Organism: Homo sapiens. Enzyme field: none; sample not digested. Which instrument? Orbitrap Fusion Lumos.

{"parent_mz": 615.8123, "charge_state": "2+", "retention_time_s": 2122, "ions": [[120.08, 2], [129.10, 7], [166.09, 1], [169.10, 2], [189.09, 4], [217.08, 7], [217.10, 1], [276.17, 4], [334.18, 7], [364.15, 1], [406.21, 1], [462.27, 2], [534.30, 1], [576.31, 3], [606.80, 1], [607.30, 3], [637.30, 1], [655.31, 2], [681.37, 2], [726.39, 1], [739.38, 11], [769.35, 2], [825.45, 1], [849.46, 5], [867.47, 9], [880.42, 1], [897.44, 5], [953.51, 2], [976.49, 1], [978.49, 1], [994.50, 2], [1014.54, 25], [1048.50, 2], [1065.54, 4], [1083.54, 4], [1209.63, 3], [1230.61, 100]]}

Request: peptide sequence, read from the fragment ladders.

With m/z 615.8123 and charge 2+, the precursor has a neutral mass of 1229.610 Da.

The y-ion series, read from the C-terminus, with a start of 19.018 (water plus a proton):
y1 166.09: +147.07 = F
y3 334.18: +168.09 = a gap that may be A + P (this step gives no order)
y4 462.27: +128.09 = K
y5 576.31: +114.04 = N
y6 739.38: +163.07 = Y
y7 867.47: +128.09 = K
y8 1014.54: +147.07 = F
MH+ exceeds the last y ion by 216.08, corresponding to a gap that may be C + L/I, or D + T, or E + S (this step gives no order)

b series, N-terminal end first, starting from the mass of a proton (1.007):
b2 217.08: +216.07 = a gap that may be D + T, or E + S (this step gives no order)
b3 364.15: +147.07 = F
b5 655.31: +291.16 = a gap that may be K + Y (this step gives no order)
b6 769.35: +114.04 = N
b7 897.44: +128.09 = K
b8 994.50: +97.06 = P
b9 1065.54: +71.04 = A
Going from the last b ion to the whole peptide (MH+ minus water): 147.07 = F

Putting the steps together: [gap 216.07]FKYNKPAF. This is not a full sequence.

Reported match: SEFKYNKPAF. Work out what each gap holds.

The gap of 216.07 is SE, calculated 216.075.
Calculated mass 1229.608 Da; observed 1229.610 Da.

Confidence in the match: 99%
Fragment ions:
mz,ion
120.08,immonium F
166.09,y1
169.10,PA internal
189.09,a2
217.08,b2
276.17,FK internal
334.18,y3
364.15,b3
406.21,KYN internal
462.27,y4
534.30,KYNK internal
576.31,y5
606.80,prec-18^2+
607.30,prec-17^2+
637.30,b5-18
655.31,b5
739.38,y6
769.35,b6
867.47,y7
880.42,b7-17
897.44,b7
976.49,b8-18
994.50,b8
1014.54,y8
1048.50,b9-17
1065.54,b9
1230.61,prec